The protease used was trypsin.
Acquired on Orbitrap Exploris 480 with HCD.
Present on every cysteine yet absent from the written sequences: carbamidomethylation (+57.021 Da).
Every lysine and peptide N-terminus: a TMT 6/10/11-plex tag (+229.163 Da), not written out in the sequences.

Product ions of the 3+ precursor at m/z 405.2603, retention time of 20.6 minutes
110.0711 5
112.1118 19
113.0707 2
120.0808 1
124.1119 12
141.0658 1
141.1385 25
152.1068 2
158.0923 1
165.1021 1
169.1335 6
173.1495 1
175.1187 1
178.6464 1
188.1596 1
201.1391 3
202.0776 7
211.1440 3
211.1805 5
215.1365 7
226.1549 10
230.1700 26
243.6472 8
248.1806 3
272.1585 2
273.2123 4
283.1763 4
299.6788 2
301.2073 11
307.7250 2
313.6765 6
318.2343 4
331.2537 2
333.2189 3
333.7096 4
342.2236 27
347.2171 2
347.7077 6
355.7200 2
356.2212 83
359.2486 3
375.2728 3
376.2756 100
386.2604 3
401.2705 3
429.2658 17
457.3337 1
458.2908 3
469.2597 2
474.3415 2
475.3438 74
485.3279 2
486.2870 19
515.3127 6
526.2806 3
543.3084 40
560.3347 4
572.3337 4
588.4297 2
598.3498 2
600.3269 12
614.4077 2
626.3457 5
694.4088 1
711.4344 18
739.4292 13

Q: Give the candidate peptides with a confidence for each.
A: AQGGT[Dehydrated]LVK
Probability: 90%

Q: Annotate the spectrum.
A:
m/z 376.2756: y1
m/z 475.3438: y2
m/z 588.4297: y3
m/z 301.2073: b1
m/z 429.2658: b2
m/z 486.2870: b3
m/z 543.3084: b4
m/z 626.3457: b5
m/z 739.4292: b6
m/z 359.2486: y1-17
m/z 457.3337: y2-18
m/z 469.2597: b3-17
m/z 526.2806: b4-17
m/z 273.2123: a1
m/z 401.2705: a2
m/z 458.2908: a3
m/z 515.3127: a4
m/z 598.3498: a5
m/z 711.4344: a6
m/z 113.0707: int GT[Dehydrated]-28
m/z 141.0658: int GT[Dehydrated]
m/z 230.1700: cleaved tag